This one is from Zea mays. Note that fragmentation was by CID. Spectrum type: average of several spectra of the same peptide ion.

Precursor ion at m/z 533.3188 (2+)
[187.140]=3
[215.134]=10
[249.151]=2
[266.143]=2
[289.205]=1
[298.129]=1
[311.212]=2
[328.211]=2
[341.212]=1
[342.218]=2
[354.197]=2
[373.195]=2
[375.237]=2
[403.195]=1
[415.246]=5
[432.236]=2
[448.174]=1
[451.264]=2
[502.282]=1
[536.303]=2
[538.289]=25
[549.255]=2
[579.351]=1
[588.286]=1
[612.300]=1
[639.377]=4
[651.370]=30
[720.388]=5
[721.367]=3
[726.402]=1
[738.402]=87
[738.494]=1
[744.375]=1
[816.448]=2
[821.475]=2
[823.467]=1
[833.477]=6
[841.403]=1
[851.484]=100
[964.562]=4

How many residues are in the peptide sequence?
Residues: 9.

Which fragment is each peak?
187.140 → a_2
215.134 → b_2
328.211 → b_3
415.246 → b_4
451.264 → y_3
538.289 → y_4
651.370 → y_5
720.388 → y_6-H2O
721.367 → y_6-NH3
738.402 → y_6
833.477 → y_7-H2O
851.484 → y_7
964.562 → y_8

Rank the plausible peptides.
TLLSLSYLR
Assignment confidence: 99%

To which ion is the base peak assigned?
The ion y_7 gives the peak at m/z 851.484; it corresponds to the last 7 residues (LSLSYLR), charge 1+.

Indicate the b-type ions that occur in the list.
b2, b3 and b4.